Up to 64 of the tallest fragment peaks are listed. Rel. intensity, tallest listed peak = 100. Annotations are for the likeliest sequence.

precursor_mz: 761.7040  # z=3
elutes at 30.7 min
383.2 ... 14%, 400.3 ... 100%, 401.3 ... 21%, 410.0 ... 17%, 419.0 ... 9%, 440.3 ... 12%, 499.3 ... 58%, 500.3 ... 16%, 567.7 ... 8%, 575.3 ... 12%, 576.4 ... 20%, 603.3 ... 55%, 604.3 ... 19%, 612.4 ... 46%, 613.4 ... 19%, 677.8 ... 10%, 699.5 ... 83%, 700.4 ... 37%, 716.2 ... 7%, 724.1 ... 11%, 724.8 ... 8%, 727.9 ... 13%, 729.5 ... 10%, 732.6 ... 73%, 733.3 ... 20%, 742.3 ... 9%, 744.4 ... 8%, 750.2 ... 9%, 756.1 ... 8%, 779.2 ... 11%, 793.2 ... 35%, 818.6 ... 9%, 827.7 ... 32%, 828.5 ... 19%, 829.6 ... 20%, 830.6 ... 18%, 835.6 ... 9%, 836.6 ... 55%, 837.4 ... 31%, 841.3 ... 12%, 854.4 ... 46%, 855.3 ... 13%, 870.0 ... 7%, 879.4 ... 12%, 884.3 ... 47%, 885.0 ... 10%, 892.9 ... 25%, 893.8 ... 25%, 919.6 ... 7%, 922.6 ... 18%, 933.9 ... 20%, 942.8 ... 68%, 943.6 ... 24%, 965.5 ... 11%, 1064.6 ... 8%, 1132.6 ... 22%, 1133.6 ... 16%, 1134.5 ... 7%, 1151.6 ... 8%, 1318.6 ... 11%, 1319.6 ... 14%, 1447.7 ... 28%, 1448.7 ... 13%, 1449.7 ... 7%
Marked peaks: 400.3 = y3+ | 499.3 = y4+ | 612.4 = y5+ | 699.5 = y6+ | 419.0 = y7++ | 965.5 = y8+ | 1151.6 = y10+ | 576.4 = y10++ | 727.9 = y13++ | 841.3 = y15++ | 922.6 = y16++ | 440.3 = b4+ | 603.3 = b5+ | 829.6 = b7+ | 1132.6 = b10+ | 1318.6 = b12+ | 1447.7 = b13+ | 793.2 = b14++ | 892.9 = b16++ | 942.8 = b17++ | 836.6 = y7+ or b15++ | 756.1 = p-H2O+++ | 401.3 = y3+ 13C | 500.3 = y4+ 13C | 604.3 = b5+ 13C | 613.4 = y5+ 13C | 1133.6 = b10+ 13C | 1448.7 = b13+ 13C
Sequence: RSPVYPESSEGEEHSIVPQR
ID confidence: secure
PTMs: none
Elemental formula: C97H151N29O35
Calculated monoisotopic mass: 2282.0927 Da
Error: -1.1 ppm
Explained intensity: 57%
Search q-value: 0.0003
Protein match: Filaggrin family member 2 (Flg2, A0AAA9WWH7)
Measured neutral mass: 2282.090 Da
Residues whose order the peaks leave open: R1-V4, P6-E7, S8-E10, G11-E12, P18-R20

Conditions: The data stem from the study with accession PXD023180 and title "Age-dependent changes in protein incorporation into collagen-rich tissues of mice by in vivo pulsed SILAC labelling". The sample was obtained from Mus musculus. Recorded for this sample: treatment: pulsed SILAC heavy lysine diet. Proteolytic enzyme: trypsin. Fragmentation used: CID. MS2 resolution: low (0.5 m/z tolerance).